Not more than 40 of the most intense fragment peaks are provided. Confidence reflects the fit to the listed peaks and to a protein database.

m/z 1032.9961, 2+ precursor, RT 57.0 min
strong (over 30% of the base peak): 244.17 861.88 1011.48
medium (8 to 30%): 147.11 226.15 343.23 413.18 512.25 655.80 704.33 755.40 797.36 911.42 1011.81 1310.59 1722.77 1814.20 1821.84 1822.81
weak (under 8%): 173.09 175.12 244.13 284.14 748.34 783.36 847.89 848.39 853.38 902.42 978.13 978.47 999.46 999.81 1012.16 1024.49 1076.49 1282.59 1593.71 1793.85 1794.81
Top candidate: TAAYGHFGRDSFPWEVPK
Certainty: very strong, 99%
Other candidates: none in contention
Modifications: none | Theoretical neutral mass: 2063.9854 Da | Backbone bonds with an ion: 10 of 17 | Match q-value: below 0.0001 | From protein: S-adenosylmethionine synthase isoform type-2 (MAT2A, P31153) | Location: 374-391 | Neutral mass: 2063.978 Da
Peak labels:
- 147.11: y_1
- 173.09: b_2
- 226.15: y_2-H2O
- 244.13: b_3
- 244.17: y_2
- 284.14: int. PW
- 343.23: y_3
- 413.18: int. PWE
- 512.25: int. PWEV
- 655.80: b_12^2
- 704.33: b_13^2
- 748.34: b_7
- 755.40: y_6
- 797.36: b_14^2
- 853.38: b_15-NH3^2
- 861.88: b_15^2
- 902.42: b_16-H2O^2
- 911.42: b_16^2
- 1024.49: precursor-NH3^2
- 1076.49: b_10
- 1282.59: a_12
- 1310.59: b_12
- 1593.71: b_14
- 1722.77: b_15
- 1793.85: a_16
- 1821.84: b_16

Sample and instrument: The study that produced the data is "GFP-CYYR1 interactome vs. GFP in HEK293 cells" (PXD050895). The specimen is from Homo sapiens. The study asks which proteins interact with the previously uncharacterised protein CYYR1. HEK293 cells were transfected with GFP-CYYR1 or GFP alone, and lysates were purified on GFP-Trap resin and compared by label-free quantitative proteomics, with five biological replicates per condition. Conditions of this sample: strain: HEK293; material: cell lysate; extract: GFP-Trap affinity pull-down. Protein cleavage by trypsin. Instrument: Q Exactive HF-X; fragmentation: HCD.